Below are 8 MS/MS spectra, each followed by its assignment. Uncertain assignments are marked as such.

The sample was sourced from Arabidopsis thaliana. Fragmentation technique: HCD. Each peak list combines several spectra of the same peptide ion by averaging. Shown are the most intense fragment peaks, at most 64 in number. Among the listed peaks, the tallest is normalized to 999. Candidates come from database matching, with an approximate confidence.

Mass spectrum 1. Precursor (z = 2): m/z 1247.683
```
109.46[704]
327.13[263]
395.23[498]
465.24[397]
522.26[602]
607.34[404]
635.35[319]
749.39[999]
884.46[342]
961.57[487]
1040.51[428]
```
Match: (+304.21)-C(+57.02)GINYQPPTVVPGGDLAK(+304.21)
ID confidence: high
Other candidates: none
Theoretical neutral mass: 2493.3511 Da
Ions assigned: internal PGGD (327.13), internal PPTV (395.23), b1 (465.24), b2 (522.26), a3 (607.34), b3 (635.35), b4 (749.39), y7 (961.57), b6 (1040.51)

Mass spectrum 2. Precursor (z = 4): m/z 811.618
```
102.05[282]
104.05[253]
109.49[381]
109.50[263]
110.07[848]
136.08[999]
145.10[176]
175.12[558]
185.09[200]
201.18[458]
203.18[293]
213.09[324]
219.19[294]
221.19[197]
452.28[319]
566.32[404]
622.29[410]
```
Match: (+304.21)-FNYEPDSYFDHEVSVLEMDGQFDR
ID confidence: low
Other candidates: none
Ions assigned: immonium E (102.05), immonium M (104.05), immonium H (110.07), immonium Y (136.08), y1 (175.12), internal PD-CO (185.09), internal PD (213.09), b1 (452.28), b2 (566.32), y5 (622.29)

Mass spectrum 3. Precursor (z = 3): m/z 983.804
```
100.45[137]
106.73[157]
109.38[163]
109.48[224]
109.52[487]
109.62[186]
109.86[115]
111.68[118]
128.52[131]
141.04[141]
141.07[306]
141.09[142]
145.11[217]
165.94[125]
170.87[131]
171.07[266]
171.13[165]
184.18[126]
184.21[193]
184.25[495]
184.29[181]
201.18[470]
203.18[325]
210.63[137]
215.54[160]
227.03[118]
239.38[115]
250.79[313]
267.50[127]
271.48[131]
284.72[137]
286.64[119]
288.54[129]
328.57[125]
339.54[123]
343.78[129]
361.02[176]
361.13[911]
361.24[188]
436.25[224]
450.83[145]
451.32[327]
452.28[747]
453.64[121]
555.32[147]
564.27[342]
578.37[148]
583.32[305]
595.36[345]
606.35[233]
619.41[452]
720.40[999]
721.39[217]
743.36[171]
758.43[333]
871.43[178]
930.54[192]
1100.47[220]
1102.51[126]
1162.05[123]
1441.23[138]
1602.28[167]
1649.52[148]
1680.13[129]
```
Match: (+304.21)-FMC(+57.02)QGGDFTAGNGTGGESIYGSK(+304.21)
ID confidence: high
Other candidates: none
Theoretical neutral mass: 2948.3894 Da
Ions assigned: y1 (451.32), b1 (452.28), a2 (555.32), b2 (583.32), y3 (595.36), y4 (758.43), b7 (1100.47)

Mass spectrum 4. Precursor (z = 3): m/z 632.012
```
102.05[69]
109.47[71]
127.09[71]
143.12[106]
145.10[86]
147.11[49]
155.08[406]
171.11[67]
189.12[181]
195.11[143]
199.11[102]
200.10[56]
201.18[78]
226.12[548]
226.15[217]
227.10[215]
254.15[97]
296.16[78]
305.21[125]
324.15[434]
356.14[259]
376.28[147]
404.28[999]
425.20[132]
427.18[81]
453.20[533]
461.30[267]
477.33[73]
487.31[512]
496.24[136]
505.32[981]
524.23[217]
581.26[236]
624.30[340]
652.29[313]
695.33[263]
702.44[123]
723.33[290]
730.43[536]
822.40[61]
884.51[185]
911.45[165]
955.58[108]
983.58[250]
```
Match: (+304.21)-VTPQPGVPPEEAGAAVA
ID confidence: high
Other candidates: none
Theoretical neutral mass: 1893.0150 Da
Organism: Arabidopsis thaliana
Ions assigned: immonium E (102.05), y2-H2O (171.11), y2 (189.12), internal AGA (200.10), internal PGV (254.15), cleaved tag (305.21), internal PPE (324.15), internal PEE (356.14), a1 (376.28), b1 (404.28), internal PEEA (427.18), internal PPEE (453.20), a2 (477.33), b2-H2O (487.31), b2 (505.32), internal PPEEA (524.23), internal PPEEAG (581.26), a4 (702.44), b4 (730.43), b6 (884.51), y10 (911.45), a7 (955.58), b7 (983.58)

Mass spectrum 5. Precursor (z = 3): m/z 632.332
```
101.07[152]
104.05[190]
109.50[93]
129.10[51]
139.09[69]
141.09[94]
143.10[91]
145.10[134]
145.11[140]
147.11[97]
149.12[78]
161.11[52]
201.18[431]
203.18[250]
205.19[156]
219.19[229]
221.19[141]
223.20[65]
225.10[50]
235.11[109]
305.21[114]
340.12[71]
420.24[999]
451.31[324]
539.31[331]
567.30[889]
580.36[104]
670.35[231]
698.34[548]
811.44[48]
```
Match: (+304.21)-DFMIQGGDFEK(+304.21)
ID confidence: very high
Other candidates: none
Theoretical neutral mass: 1893.9756 Da
Organism: Arabidopsis thaliana
Ions assigned: immonium Q (101.07), immonium M (104.05), cleaved tag (305.21), b1 (420.24), y1 (451.31), a2 (539.31), b2 (567.30), y2 (580.36), a3 (670.35), b3 (698.34), b4 (811.44)

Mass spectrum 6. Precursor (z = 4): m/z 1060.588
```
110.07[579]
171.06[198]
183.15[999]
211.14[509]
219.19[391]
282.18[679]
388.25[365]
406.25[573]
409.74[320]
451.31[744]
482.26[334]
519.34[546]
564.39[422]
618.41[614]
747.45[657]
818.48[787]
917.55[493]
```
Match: (+304.21)-TLVEAVAENC(+57.02)PNAFIHIISNPVNSTVPIAAEVLK(+304.21)
ID confidence: low
Other candidates: none
Ions assigned: immonium H (110.07), internal PI-CO (183.15), internal PI (211.14), internal PIA (282.18), y4-NH3^2 (388.25), b1 (406.25), y1 (451.31), internal PIAAE (482.26), b2 (519.34), y2 (564.39), b3 (618.41), b4 (747.45), b5 (818.48), b6 (917.55)

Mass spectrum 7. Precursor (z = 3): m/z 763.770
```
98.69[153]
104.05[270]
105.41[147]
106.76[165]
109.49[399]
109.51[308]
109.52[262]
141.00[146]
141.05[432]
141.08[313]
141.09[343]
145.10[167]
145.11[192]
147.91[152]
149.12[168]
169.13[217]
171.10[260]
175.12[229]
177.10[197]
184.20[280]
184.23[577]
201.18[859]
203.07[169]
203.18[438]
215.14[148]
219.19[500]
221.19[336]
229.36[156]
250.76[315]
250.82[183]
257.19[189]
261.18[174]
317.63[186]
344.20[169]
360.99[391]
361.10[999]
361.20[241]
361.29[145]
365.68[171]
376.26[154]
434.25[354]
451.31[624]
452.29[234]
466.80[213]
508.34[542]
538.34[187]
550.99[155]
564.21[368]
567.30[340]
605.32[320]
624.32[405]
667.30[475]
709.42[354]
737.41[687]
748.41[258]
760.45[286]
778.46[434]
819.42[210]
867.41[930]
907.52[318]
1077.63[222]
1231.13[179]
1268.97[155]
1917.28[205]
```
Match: (+304.21)-FDGILGLGFQ(+0.98)EISVGK(+304.21)
ID confidence: very high
Other candidates: none
Theoretical neutral mass: 2288.2878 Da
Organism: Arabidopsis thaliana
Ions assigned: y1 (451.31), b1 (452.29), y2 (508.34), b2 (567.30), b3 (624.32), a4 (709.42), b4 (737.41), b6 (907.52), b8 (1077.63)

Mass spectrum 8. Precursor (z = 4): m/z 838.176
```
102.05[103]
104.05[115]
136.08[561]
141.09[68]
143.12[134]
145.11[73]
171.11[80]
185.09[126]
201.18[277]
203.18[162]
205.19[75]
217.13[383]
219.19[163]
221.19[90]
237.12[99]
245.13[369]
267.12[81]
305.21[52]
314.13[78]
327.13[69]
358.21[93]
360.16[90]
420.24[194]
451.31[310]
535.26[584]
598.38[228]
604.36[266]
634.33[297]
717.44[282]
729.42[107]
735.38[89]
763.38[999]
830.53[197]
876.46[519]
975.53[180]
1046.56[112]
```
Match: (+304.21)-DDVELVAVNDPFITTEYMTYMFK(+304.21)
ID confidence: high
Other candidates: none
Theoretical neutral mass: 3348.6759 Da
Ions assigned: immonium E (102.05), immonium M (104.05), immonium Y (136.08), internal VA-CO (143.12), internal VA (171.11), internal PF-CO (217.13), internal PF (245.13), cleaved tag (305.21), internal NDP (327.13), internal PFI (358.21), internal DPF (360.16), b1 (420.24), y1 (451.31), b2 (535.26), y2 (598.38), b3 (634.33), y3 (729.42), a4 (735.38), b4 (763.38), b5 (876.46), b6 (975.53), b7 (1046.56)